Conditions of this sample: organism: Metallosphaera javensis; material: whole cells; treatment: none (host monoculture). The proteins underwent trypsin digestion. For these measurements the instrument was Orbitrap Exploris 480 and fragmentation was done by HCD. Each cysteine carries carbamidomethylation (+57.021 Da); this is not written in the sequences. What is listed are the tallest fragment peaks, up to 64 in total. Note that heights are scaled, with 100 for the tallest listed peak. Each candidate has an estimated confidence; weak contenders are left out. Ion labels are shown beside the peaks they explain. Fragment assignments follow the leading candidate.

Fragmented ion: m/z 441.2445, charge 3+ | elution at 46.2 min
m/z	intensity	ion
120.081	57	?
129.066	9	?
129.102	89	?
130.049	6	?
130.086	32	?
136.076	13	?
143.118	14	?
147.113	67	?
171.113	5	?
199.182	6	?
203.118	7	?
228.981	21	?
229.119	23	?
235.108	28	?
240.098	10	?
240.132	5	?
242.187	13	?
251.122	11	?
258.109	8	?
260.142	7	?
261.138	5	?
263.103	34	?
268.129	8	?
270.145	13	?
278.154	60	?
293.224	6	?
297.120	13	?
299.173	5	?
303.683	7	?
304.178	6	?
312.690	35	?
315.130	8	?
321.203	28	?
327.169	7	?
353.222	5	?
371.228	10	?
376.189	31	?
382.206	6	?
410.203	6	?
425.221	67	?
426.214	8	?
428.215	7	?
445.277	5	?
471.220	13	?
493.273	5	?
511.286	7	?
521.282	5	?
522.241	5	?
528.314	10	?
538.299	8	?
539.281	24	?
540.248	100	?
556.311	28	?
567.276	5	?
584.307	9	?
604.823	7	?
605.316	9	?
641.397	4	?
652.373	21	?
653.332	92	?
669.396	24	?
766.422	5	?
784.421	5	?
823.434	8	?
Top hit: no peptide assigned